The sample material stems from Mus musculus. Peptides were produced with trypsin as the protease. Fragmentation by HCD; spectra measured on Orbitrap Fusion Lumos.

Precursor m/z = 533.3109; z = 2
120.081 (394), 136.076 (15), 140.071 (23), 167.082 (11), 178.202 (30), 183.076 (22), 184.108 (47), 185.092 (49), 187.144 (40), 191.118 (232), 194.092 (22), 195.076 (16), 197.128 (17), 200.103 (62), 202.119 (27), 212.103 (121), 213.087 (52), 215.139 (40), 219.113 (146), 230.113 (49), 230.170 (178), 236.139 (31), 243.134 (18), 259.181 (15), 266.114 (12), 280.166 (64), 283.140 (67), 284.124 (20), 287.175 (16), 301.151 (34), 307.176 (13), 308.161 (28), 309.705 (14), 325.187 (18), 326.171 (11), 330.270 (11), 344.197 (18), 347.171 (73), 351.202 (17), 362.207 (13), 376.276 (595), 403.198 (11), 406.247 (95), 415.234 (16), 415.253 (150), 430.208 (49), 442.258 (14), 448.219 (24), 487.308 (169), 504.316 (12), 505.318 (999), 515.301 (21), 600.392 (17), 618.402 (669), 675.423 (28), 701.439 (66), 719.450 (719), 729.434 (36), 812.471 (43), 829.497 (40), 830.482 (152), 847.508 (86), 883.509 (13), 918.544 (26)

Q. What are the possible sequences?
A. FAQTLEK(+229.16)
Reliability: 0.99

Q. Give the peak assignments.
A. 376.276: y1, 505.318: y2, 618.402: y3, 719.450: y4, 847.508: y5, 918.544: y6, 219.113: b2, 347.171: b3, 448.219: b4, 487.308: y2-18, 600.392: y3-18, 701.439: y4-18, 829.497: y5-18, 830.482: y5-17, 415.253: y5-18^2+, 430.208: b4-18, 191.118: a2, 187.144: int(TL-28), 197.128: int(TL-18), 200.103: int(AQ), 202.119: int(QT-28), 212.103: int(QT-18), 215.139: int(TL), 230.113: int(QT), 243.134: int(LE), 283.140: int(AQT-18), 301.151: int(AQT), 120.081: F immonium, 230.170: whole tag

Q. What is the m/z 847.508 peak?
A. m/z 847.508 is assigned as y5, that is, the last 5 residues (QTLEK), charge 1+.

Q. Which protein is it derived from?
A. Isocitrate dehydrogenase [NADP], mitochondrial (Idh2, P54071), residues 394 to 400.

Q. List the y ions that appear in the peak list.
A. y1, y2, y3, y4, y5 and y6.

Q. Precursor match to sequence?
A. The calculated m/z comes out at 533.3107, for an error of +0.3 ppm.